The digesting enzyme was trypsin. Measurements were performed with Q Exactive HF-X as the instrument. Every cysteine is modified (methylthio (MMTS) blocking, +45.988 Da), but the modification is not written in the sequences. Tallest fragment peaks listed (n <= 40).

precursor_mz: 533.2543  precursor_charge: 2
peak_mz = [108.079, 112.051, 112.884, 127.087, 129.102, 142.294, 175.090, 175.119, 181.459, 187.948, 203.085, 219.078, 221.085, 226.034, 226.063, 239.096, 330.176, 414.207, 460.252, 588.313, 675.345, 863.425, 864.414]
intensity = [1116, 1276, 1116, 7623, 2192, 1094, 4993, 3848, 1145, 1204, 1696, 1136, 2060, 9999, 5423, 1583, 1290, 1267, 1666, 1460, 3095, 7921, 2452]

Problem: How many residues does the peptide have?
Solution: 10 residues.

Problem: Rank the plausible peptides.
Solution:
1. AMSTSQSPTR	99%

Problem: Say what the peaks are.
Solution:
ion	m/z
y1	175.119
y4	460.252
y5	588.313
y6	675.345
y8	863.425
b2	203.085
a2	175.090